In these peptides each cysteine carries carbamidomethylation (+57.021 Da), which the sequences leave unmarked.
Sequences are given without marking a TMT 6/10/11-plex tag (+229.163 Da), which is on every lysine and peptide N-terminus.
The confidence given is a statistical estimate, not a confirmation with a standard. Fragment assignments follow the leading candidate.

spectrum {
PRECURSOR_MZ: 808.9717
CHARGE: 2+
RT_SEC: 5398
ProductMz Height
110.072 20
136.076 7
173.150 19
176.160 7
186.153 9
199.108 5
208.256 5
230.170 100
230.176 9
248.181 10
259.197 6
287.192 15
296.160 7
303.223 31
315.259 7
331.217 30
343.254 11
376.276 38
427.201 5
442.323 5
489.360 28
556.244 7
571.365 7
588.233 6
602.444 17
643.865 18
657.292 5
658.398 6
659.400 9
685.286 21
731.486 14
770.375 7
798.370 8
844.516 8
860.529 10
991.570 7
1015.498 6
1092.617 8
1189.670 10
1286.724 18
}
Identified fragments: 376.276 y1 +K | 489.360 y2 +L | 602.444 y3 +I | 731.486 y4 +E | 860.529 y5 +E | 991.570 y6 +M | 1092.617 y7 +T | 1189.670 y8 +P | 1286.724 y9 +P | 643.865 y9++ | 331.217 b1 +T | 1015.498 b7 | 303.223 a1 | 199.108 int. PT | 296.160 int. PPT | 427.201 int. PPTM | 556.244 int. PPTME | 588.233 int. PTMEE | 685.286 int. PPTMEE | 230.170 cleaved tag
Candidate peptides: {"TPPTMEEILK": "very strong, 99%"}
Modified residues: only the fixed ones
Elemental formula: C67[13C]8H127N13[15N]2O21S
Calculated mass: 1615.9261 Da
Cleavages seen: 9 of 9
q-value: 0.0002
Protein's organism: Homo sapiens

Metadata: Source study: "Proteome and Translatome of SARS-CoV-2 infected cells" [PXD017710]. Organism(s): Homo sapiens. Sample conditions: run type: fraction series; material: cells; fraction: 4. Peptides were generated by digestion with trypsin. Tandem mass spectra were obtained on Q Exactive HF by means of HCD fragmentation.